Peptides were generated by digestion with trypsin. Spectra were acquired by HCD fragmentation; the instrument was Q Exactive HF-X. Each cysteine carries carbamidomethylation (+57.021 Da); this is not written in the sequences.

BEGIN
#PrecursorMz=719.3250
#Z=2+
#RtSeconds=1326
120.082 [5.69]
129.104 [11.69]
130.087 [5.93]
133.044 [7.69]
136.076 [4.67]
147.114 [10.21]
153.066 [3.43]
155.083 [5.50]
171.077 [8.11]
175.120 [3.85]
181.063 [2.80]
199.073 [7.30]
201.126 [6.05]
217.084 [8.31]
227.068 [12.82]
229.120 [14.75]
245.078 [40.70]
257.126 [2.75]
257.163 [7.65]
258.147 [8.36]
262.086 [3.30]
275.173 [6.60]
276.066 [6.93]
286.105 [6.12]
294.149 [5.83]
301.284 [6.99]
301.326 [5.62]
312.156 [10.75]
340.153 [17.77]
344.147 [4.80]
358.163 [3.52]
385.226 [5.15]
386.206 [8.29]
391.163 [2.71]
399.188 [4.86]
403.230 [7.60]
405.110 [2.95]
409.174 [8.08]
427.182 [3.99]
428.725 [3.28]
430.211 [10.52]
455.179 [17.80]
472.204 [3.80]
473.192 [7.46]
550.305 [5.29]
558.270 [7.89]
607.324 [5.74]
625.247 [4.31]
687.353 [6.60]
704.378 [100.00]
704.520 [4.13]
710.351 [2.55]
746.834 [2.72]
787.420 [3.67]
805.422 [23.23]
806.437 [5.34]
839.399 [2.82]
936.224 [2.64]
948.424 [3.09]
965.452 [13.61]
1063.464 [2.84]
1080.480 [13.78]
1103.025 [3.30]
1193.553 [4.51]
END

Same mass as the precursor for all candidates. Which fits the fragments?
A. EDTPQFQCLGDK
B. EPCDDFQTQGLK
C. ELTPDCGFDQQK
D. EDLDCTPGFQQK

It's D: EDLDCTPGFQQK.

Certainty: 0.99
Interpreted peaks:
120.08  immonium F
129.10  y1-H2O
130.09  y1-NH3
133.04  immonium C(cam)
147.11  y1
155.08  internal-PG
201.13  internal-DL-CO
217.08  a2
227.07  b2-H2O
229.12  internal-DL
245.08  b2
257.13  internal-QQ
257.16  y2-H2O
258.15  y2-NH3
262.09  internal-CT
275.17  y2
276.07  internal-DC
340.15  b3-H2O
344.15  internal-DLD
358.16  b3
386.21  y3-NH3
403.23  y3
430.21  internal-PGFQ
455.18  b4-H2O
473.19  b4
550.31  y4
558.27  internal-PGFQQ
607.32  y5
687.35  y6-NH3
704.38  y6
787.42  y7-H2O
805.42  y7
948.42  y8-NH3
965.45  y8
1063.46  y9-NH3
1080.48  y9